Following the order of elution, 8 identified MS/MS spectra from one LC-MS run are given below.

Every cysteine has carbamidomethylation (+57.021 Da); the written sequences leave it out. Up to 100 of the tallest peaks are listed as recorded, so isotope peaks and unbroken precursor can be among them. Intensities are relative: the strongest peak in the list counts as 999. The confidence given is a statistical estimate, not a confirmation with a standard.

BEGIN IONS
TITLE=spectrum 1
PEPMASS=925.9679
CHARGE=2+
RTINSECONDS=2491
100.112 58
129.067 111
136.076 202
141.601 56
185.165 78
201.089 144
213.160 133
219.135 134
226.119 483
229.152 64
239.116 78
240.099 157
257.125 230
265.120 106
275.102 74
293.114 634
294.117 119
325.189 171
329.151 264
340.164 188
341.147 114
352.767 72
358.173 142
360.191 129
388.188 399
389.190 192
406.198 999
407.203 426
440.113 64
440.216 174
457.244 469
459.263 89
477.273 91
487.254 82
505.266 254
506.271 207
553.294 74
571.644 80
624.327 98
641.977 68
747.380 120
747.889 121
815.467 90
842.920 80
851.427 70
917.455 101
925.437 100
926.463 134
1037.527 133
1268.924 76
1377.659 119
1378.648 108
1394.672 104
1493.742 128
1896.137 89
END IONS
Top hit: QQTPPTEKEQLNPQVN, probable
Molecular formula: C78H127N23O29
Calculated mass: 1849.9170 Da
Mass error: +2.3 ppm
Measured neutral mass: 1849.921 Da
Interpreted peaks:
| m/z | ion |
|---|---|
| 360.191 | y3 |
| 457.244 | y4 |
| 1493.742 | y13 |
| 747.380 | y13(2+) |
| 257.125 | b2 |
| 358.173 | b3 |
| 1394.672 | b12 |
| 440.216 | y4-NH3 |
| 239.116 | b2-H2O |
| 240.099 | b2-NH3 |
| 340.164 | b3-H2O |
| 341.147 | b3-NH3 |
| 1377.659 | b12-NH3 |
| 851.427 | b15-NH3(2+) |
| 917.455 | precursor-NH3(2+) |
| 325.189 | int. LNP |
| 747.889 | y13(2+) iso1 |

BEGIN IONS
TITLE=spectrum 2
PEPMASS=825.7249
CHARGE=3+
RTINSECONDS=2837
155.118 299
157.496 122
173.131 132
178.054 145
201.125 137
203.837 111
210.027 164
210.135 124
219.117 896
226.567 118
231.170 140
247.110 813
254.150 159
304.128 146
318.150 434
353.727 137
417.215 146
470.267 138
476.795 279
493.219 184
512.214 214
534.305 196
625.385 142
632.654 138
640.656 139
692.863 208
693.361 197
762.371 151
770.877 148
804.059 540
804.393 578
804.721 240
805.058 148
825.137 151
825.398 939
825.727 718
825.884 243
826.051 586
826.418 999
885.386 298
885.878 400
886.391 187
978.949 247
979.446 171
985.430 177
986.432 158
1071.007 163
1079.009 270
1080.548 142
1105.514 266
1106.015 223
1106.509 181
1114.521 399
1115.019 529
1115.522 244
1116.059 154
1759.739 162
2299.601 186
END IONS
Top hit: M[Oxidation]VASITEADQDDDDRAPLRPSR via the M+1 peak, probable
Molecular formula: C99H164N32O40S
Calculated mass: 2473.1503 Da
Measured neutral mass: 2474.153 Da (M+1 peak)
Interpreted peaks:
| m/z | ion |
|---|---|
| 476.795 | y8(2+) |
| 534.305 | y9(2+) |
| 770.877 | y13(2+) |
| 978.949 | y17(2+) |
| 1079.009 | y19(2+) |
| 1114.521 | y20(2+) |
| 247.110 | b2 |
| 318.150 | b3 |
| 762.371 | y13-NH3(2+) |
| 1105.514 | y20-H2O(2+) |
| 254.150 | b3-CH4SO |
| 219.117 | a2 |
| 804.059 | precursor-CH4SO(3+) |
| 804.393 | precursor-CH4SO(3+) iso1 |
| 804.721 | precursor-CH4SO(3+) iso2 |
| 805.058 | precursor-CH4SO(3+) iso3 |
| 979.446 | y17(2+) iso1 |
| 1106.015 | y20-H2O(2+) iso1 |
| 1106.509 | y20-H2O(2+) iso2 |
| 1115.019 | y20(2+) iso1 |
| 1115.522 | y20(2+) iso2 |

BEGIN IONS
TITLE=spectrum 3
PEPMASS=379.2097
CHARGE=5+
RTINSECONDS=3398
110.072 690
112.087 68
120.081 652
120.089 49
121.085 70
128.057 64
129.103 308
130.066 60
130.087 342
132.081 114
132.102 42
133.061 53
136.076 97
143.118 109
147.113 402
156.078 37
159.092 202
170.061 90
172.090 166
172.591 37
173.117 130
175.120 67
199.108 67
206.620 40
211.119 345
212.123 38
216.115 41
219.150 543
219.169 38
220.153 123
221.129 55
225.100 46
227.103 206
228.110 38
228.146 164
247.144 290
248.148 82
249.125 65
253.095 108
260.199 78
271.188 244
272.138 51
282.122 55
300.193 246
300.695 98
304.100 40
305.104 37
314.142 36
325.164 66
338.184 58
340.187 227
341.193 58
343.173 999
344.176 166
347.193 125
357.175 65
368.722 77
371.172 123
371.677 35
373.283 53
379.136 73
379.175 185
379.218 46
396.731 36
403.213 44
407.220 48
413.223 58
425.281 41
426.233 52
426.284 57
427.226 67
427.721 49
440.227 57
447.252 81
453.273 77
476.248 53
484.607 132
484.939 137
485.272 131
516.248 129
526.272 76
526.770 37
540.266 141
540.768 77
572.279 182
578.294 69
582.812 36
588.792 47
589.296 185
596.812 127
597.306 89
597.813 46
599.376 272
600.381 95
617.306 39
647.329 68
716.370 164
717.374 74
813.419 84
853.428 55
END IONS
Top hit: ARDPPRVTFDHPELIK via the M+1 peak, secure
Molecular formula: C85H135N25O24
Calculated mass: 1890.0112 Da
Measured neutral mass: 1891.012 Da (M+1 peak)
Interpreted peaks:
| m/z | ion |
|---|---|
| 147.113 | y1 |
| 260.199 | y2 |
| 373.283 | y3 |
| 599.376 | y5 |
| 300.193 | y5(2+) |
| 368.722 | y6(2+) |
| 426.233 | y7(2+) |
| 484.607 | y12(3+) |
| 228.146 | b2 |
| 343.173 | b3 |
| 172.090 | b3(2+) |
| 440.227 | b4 |
| 347.193 | b6(2+) |
| 396.731 | b7(2+) |
| 447.252 | b8(2+) |
| 578.294 | b10(2+) |
| 129.103 | y1-H2O |
| 130.087 | y1-NH3 |
| 211.119 | b2-NH3 |
| 325.164 | b3-H2O |
| 338.184 | b6-H2O(2+) |
| 199.108 | int. PE-CO |
| 221.129 | int. TF-CO |
| 225.100 | int. DH-CO |
| 227.103 | int. PE |
| 249.125 | int. TF |
| 253.095 | int. DH |
| 272.138 | int. RD |
| 340.187 | int. PEL |
| 453.273 | int. PELI |
| 716.370 | int. PRVTFD |
| 110.072 | H immonium |
| 112.087 | R-NH3 immonium |
| 120.081 | F immonium |
| 121.085 | F immonium iso1 |
| 172.591 | b3(2+) iso1 |
| 212.123 | b2-NH3 iso1 |
| 300.695 | y5(2+) iso1 |
| 341.193 | int. PEL iso1 |
| 344.176 | b3 iso1 |
| 484.939 | y12(3+) iso1 |
| 485.272 | y12(3+) iso2 |
| 600.381 | y5 iso1 |
| 717.374 | int. PRVTFD iso1 |

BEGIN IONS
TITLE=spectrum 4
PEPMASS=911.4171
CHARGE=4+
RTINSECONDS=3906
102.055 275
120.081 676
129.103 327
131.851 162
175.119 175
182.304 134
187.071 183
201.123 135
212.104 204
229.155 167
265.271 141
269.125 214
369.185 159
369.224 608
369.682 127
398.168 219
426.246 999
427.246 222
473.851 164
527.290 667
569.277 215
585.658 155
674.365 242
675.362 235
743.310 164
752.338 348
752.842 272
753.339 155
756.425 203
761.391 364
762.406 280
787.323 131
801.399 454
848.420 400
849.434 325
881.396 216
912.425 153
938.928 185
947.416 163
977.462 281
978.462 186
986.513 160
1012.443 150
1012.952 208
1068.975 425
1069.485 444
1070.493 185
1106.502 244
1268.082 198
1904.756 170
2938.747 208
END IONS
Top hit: SVKEEIDPSSTSTGRDDAFGGPGGGEEESSFTGPPR via the M+3 peak, probable
Molecular formula: C151H231N43O62
Calculated mass: 3638.6245 Da
Measured neutral mass: 3641.639 Da (M+3 peak)
Interpreted peaks:
| m/z | ion |
|---|---|
| 175.119 | y1 |
| 369.224 | y3 |
| 426.246 | y4 |
| 527.290 | y5 |
| 674.365 | y6 |
| 761.391 | y7 |
| 848.420 | y8 |
| 977.462 | y9 |
| 1106.502 | y10 |
| 752.338 | y15(2+) |
| 801.399 | b7 |
| 1068.975 | b21(2+) |
| 187.071 | int. DA |
| 212.104 | int. GGP |
| 269.125 | int. GGPG |
| 398.168 | int. PGGGE |
| 102.055 | E immonium |
| 120.081 | F immonium |
| 427.246 | y4 iso1 |
| 752.842 | y15(2+) iso1 |
| 753.339 | y15(2+) iso2 |
| 978.462 | y9 iso1 |
| 1069.485 | b21(2+) iso1 |

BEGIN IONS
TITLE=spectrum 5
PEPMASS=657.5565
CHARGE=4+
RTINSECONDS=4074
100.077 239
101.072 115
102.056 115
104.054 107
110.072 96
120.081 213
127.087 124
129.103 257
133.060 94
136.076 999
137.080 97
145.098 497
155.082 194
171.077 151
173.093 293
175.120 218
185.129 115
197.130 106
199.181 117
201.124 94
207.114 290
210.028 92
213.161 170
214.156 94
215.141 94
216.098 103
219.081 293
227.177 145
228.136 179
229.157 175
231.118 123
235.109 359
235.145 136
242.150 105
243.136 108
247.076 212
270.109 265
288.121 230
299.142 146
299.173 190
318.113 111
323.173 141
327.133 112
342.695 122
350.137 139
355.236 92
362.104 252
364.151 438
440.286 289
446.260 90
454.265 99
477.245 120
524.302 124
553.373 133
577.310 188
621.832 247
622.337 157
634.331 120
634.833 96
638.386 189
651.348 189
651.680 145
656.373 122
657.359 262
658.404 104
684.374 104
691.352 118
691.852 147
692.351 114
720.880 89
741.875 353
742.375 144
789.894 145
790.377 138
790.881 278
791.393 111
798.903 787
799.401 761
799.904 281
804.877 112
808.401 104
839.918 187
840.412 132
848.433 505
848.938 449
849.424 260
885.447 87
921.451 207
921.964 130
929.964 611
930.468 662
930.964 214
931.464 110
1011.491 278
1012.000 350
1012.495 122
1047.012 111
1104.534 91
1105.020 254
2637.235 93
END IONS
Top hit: ATDMDAYYVNTNNSLHNELRER via the M+1 peak, secure
Molecular formula: C109H168N34O40S
Calculated mass: 2625.1878 Da
Measured neutral mass: 2626.197 Da (M+1 peak)
Interpreted peaks:
| m/z | ion |
|---|---|
| 175.120 | y1 |
| 477.245 | y7(2+) |
| 577.310 | y9(2+) |
| 634.331 | y10(2+) |
| 691.352 | y11(2+) |
| 741.875 | y12(2+) |
| 798.903 | y13(2+) |
| 848.433 | y14(2+) |
| 929.964 | y15(2+) |
| 1011.491 | y16(2+) |
| 1047.012 | y17(2+) |
| 1104.534 | y18(2+) |
| 173.093 | b2 |
| 288.121 | b3 |
| 684.374 | y5-H2O |
| 342.695 | y5-H2O(2+) |
| 789.894 | y13-H2O(2+) |
| 790.377 | y13-NH3(2+) |
| 839.918 | y14-NH3(2+) |
| 921.451 | y15-NH3(2+) |
| 155.082 | b2-H2O |
| 270.109 | b3-H2O |
| 145.098 | a2 |
| 201.124 | int. SL |
| 207.114 | int. AY-CO |
| 215.141 | int. EL-CO |
| 216.098 | int. NT |
| 219.081 | int. DM-CO |
| 235.109 | int. AY |
| 243.136 | int. EL |
| 247.076 | int. DM |
| 299.142 | int. YY-CO |
| 318.113 | int. MDA |
| 327.133 | int. YY |
| 350.137 | int. DAY |
| 362.104 | int. DMD |
| 102.056 | E immonium |
| 104.054 | M immonium |
| 110.072 | H immonium |
| 136.076 | Y immonium |
| 137.080 | Y immonium iso1 |
| 634.833 | y10(2+) iso1 |
| 691.852 | y11(2+) iso1 |
| 692.351 | y11(2+) iso2 |
| 742.375 | y12(2+) iso1 |
| 790.881 | y13-NH3(2+) iso1 |
| 799.401 | y13(2+) iso1 |
| 799.904 | y13(2+) iso2 |
| 848.938 | y14(2+) iso1 |
| 930.468 | y15(2+) iso1 |
| 930.964 | y15(2+) iso2 |
| 931.464 | y15(2+) iso3 |
| 1012.000 | y16(2+) iso1 |
| 1012.495 | y16(2+) iso2 |

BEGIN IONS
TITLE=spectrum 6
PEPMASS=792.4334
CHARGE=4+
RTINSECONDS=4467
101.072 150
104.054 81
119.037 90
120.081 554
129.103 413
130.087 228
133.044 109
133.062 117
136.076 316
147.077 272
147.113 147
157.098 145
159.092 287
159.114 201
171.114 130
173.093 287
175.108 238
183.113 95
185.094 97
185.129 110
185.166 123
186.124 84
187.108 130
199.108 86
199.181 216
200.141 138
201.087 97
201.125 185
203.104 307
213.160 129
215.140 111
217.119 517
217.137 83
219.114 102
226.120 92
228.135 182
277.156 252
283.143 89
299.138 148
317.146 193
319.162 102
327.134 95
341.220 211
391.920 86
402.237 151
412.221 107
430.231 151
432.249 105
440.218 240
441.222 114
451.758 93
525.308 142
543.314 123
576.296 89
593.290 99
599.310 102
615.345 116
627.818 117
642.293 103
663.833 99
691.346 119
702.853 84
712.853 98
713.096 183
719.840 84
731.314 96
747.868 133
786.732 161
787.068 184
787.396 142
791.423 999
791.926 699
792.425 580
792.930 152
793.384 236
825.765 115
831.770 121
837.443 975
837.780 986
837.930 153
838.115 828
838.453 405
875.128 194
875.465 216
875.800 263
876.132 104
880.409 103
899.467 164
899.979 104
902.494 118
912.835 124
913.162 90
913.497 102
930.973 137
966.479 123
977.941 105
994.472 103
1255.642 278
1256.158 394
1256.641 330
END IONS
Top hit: TTGGILLPTTAQSKPQGGEVVEVGEGKVIGDK via the M+1 peak, probable
Molecular formula: C137H233N37O48
Calculated mass: 3164.6929 Da
Measured neutral mass: 3165.704 Da (M+1 peak)
Interpreted peaks:
| m/z | ion |
|---|---|
| 147.113 | y1 |
| 319.162 | y3 |
| 432.249 | y4 |
| 902.494 | y9 |
| 451.758 | y9(2+) |
| 615.345 | y12(2+) |
| 1255.642 | y25(2+) |
| 837.443 | y25(3+) |
| 875.128 | y26(3+) |
| 912.835 | y27(3+) |
| 203.104 | b2 |
| 317.146 | b4 |
| 430.231 | b5 |
| 543.314 | b6 |
| 129.103 | y1-H2O |
| 130.087 | y1-NH3 |
| 185.094 | b2-H2O |
| 299.138 | b4-H2O |
| 412.221 | b5-H2O |
| 525.308 | b6-H2O |
| 175.108 | a2 |
| 402.237 | a5 |
| 228.135 | int. GGI |
| 283.143 | int. PQG |
| 341.220 | int. GGIL |
| 101.072 | Q immonium |
| 837.780 | y25(3+) iso1 |
| 838.115 | y25(3+) iso2 |
| 838.453 | y25(3+) iso3 |
| 875.465 | y26(3+) iso1 |
| 875.800 | y26(3+) iso2 |
| 876.132 | y26(3+) iso3 |
| 913.162 | y27(3+) iso1 |
| 913.497 | y27(3+) iso2 |

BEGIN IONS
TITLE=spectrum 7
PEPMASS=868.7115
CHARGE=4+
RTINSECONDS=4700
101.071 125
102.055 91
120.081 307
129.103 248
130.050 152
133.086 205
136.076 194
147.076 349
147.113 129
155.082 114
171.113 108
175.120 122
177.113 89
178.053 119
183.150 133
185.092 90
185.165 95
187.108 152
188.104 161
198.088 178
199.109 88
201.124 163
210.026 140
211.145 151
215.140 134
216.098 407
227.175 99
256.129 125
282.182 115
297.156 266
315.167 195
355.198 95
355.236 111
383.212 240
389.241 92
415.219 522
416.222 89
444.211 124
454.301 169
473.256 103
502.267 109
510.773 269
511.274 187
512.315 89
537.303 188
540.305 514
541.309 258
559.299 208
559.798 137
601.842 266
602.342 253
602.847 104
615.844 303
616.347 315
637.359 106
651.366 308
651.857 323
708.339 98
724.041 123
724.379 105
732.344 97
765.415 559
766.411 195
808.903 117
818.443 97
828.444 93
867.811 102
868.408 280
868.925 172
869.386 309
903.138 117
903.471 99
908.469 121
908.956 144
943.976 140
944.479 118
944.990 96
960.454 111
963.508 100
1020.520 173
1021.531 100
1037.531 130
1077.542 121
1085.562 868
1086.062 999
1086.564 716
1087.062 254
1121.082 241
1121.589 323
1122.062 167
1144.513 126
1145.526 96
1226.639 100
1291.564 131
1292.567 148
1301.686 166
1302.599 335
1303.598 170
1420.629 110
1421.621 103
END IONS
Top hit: FRHVPGAPTGPIAPSVASLSLLPEKESSGGGNANR via the M+1 peak, probable
Molecular formula: C151H244N46O48
Calculated mass: 3469.8066 Da
Measured neutral mass: 3470.817 Da (M+1 peak)
Interpreted peaks:
| m/z | ion |
|---|---|
| 175.120 | y1 |
| 732.344 | y8 |
| 1302.599 | y13 |
| 708.339 | y14(2+) |
| 908.469 | y18(2+) |
| 943.976 | y19(2+) |
| 1085.562 | y22(2+) |
| 724.041 | y22(3+) |
| 1121.082 | y23(2+) |
| 540.305 | b4 |
| 637.359 | b5 |
| 765.415 | b7 |
| 383.212 | b7(2+) |
| 963.508 | b9 |
| 1020.520 | b10 |
| 510.773 | b10(2+) |
| 559.299 | b11(2+) |
| 615.844 | b12(2+) |
| 1301.686 | b13 |
| 651.366 | b13(2+) |
| 828.444 | b17(2+) |
| 473.256 | b9-H2O(2+) |
| 502.267 | b10-NH3(2+) |
| 256.129 | int. PTG |
| 282.182 | int. PIA |
| 355.198 | int. PEK |
| 537.303 | int. PTGPIA |
| 102.055 | E immonium |
| 120.081 | F immonium |
| 511.274 | b10(2+) iso1 |
| 541.309 | b4 iso1 |
| 559.798 | b11(2+) iso1 |
| 616.347 | b12(2+) iso1 |
| 724.379 | y22(3+) iso1 |
| 766.411 | b7 iso1 |
| 944.479 | y19(2+) iso1 |
| 1021.531 | b10 iso1 |
| 1086.062 | y22(2+) iso1 |
| 1086.564 | y22(2+) iso2 |
| 1087.062 | y22(2+) iso3 |
| 1121.589 | y23(2+) iso1 |
| 1303.598 | y13 iso1 |

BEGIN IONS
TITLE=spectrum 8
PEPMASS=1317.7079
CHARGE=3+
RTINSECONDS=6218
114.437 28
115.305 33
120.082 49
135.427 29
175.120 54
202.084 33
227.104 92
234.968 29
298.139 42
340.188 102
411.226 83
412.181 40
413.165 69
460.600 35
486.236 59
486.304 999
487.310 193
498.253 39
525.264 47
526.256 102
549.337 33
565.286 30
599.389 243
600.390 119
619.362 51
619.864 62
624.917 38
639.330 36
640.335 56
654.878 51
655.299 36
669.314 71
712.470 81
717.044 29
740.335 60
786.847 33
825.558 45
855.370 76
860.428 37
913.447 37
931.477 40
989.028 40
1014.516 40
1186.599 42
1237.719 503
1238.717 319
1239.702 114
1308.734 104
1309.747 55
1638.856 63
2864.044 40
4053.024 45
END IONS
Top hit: SSSISVAEVATTALSNLLLDPELAEEAPAEDIILPLTR via the M+2 peak, probable
Molecular formula: C173H290N42O62
Calculated mass: 3948.0831 Da
Measured neutral mass: 3950.102 Da (M+2 peak)
Interpreted peaks:
| m/z | ion |
|---|---|
| 175.120 | y1 |
| 486.304 | y4 |
| 599.389 | y5 |
| 712.470 | y6 |
| 825.558 | y7 |
| 1237.719 | y11 |
| 619.362 | y11(2+) |
| 1308.734 | y12 |
| 654.878 | y12(2+) |
| 989.028 | y18(2+) |
| 860.428 | b9 |
| 931.477 | b10 |
| 913.447 | b10-H2O |
| 1014.516 | b11-H2O |
| 1186.599 | b13-H2O |
| 202.084 | int. SN |
| 227.104 | int. PE |
| 298.139 | int. EAP |
| 340.188 | int. PEL |
| 411.226 | int. PELA |
| 413.165 | int. PAED |
| 669.314 | int. PELAEE |
| 487.310 | y4 iso1 |
| 600.390 | y5 iso1 |
| 619.864 | y11(2+) iso1 |
| 1238.717 | y11 iso1 |
| 1309.747 | y12 iso1 |

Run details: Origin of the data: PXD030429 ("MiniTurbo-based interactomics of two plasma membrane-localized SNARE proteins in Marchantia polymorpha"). Material from Marchantia polymorpha was analysed. Digestion: trypsin. Spectra were recorded on Q Exactive using HCD fragmentation.